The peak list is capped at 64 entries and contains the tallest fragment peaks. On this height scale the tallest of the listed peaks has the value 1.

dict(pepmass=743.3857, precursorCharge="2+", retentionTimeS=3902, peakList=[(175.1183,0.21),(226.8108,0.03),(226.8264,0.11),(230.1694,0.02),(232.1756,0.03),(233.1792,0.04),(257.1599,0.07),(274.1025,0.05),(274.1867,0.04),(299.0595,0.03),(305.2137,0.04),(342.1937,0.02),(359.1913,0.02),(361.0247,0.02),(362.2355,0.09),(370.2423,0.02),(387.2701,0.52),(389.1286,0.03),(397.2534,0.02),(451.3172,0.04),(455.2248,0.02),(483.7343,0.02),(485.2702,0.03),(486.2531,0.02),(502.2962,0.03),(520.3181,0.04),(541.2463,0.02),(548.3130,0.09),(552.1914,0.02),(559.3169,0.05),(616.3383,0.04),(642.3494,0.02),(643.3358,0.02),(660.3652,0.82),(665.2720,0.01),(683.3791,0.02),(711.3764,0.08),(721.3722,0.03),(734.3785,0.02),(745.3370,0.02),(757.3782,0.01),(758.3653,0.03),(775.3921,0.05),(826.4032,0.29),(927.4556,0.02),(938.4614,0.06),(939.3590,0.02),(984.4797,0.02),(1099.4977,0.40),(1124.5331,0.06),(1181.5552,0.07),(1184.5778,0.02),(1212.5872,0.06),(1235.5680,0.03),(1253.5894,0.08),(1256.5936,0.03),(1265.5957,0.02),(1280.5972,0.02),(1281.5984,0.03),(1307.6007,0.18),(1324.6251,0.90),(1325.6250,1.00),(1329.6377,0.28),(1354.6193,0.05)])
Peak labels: 175.1183 is y1, 257.1599 is y2-NH3, 274.1025 is int. DTG, 274.1867 is y2, 305.2137 is tag ion, 362.2355 is b1, 370.2423 is y3-NH3, 387.2701 is y3, 389.1286 is int. DTGD, 485.2702 is y4-NH3, 502.2962 is y4, 520.3181 is a2, 548.3130 is b2, 559.3169 is y5, 642.3494 is y6-H2O, 643.3358 is y6-NH3, 660.3652 is y6, 683.3791 is a3, 711.3764 is b3, 734.3785 is precursor-H2O++, 757.3782 is y7-H2O, 758.3653 is y7-NH3, 775.3921 is y7, 826.4032 is b4, 927.4556 is b5, 938.4614 is y8, 984.4797 is b6, 1099.4977 is b7, 1124.5331 is y9, 1212.5872 is b8
Rank 1: [+304.2071]-GWYDTGDIVR
How sure: 99%
Competing matches: none
Molecular formula: C61[13C]7H101N15[15N]2O20 | Theoretical neutral mass: 1484.7584 Da | Error: -1.1 ppm | Matched intensity: 50%

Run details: Digestion: trypsin. Measured on Orbitrap Fusion Lumos.